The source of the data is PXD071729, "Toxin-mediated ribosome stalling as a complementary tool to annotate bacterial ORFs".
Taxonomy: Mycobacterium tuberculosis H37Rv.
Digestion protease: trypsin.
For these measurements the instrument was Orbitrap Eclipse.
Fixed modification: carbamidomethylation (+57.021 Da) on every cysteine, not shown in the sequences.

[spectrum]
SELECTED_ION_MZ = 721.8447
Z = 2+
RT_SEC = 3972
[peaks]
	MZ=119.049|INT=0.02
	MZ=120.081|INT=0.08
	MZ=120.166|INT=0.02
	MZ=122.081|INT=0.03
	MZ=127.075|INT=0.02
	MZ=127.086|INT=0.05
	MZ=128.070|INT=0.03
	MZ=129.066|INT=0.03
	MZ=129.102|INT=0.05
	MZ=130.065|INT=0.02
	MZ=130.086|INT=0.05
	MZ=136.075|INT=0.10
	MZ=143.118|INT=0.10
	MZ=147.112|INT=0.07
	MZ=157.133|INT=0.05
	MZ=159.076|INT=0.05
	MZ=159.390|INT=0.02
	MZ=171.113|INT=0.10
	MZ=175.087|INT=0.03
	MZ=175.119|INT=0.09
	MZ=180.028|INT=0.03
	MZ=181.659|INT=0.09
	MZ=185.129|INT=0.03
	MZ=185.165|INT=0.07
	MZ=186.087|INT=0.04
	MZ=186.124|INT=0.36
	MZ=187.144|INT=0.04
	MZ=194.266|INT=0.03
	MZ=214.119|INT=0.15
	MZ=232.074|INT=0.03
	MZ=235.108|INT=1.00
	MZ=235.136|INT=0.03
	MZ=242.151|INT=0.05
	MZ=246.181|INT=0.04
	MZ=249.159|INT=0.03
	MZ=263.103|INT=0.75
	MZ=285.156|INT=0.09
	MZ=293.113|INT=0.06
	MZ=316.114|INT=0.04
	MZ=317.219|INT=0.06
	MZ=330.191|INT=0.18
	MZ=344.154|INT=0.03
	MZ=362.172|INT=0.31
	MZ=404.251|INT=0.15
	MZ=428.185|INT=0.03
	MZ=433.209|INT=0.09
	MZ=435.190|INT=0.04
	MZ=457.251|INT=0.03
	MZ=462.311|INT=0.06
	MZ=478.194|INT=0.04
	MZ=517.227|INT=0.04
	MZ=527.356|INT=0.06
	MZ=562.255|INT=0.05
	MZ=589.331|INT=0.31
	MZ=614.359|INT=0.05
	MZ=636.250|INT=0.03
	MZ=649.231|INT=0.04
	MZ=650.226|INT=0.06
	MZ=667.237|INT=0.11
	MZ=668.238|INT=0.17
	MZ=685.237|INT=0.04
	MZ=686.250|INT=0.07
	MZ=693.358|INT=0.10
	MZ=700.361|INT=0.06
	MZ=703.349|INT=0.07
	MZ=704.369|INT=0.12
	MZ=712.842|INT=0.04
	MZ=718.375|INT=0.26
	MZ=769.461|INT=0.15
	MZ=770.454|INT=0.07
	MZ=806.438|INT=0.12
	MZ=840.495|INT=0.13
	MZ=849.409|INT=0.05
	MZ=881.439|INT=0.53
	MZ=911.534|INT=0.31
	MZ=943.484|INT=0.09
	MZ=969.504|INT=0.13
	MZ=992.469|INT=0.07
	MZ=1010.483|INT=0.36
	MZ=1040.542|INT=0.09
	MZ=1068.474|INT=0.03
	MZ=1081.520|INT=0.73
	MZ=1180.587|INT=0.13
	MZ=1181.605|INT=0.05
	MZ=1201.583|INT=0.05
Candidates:
* DFVAEYEGQSAVK (confidence 0.99)
Modified residues: none
Formula: C64H95N15O23
Calculated mass: 1441.6725 Da
Matched intensity: 58%
Cleavages seen: 10 of 12
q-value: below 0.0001
From protein: ESX-1 secretion system protein EccA1 (eccA1, P9WPH9)
Residues whose order the peaks leave open: D1-F2, G8-Q9
Fragment matches: 147.11: y1 | 246.18: y2 | 317.22: y3 | 404.25: y4 | 589.33: y6 | 718.38: y7 | 881.44: y8 | 1010.48: y9 | 1081.52: y10 | 1180.59: y11 | 263.10: b2 | 362.17: b3 | 433.21: b4 | 562.26: b5 | 129.10: y1-18 | 130.09: y1-17 | 700.36: y7-18 | 992.47: y9-18 | 235.11: a2 | 712.84: parent-18^2+ | 143.12: internal VA-28 | 159.08: internal SA | 171.11: internal VA | 186.09: internal GQ | 293.11: internal EY | 478.19: internal YEGQ | 120.08: imm F | 136.08: imm Y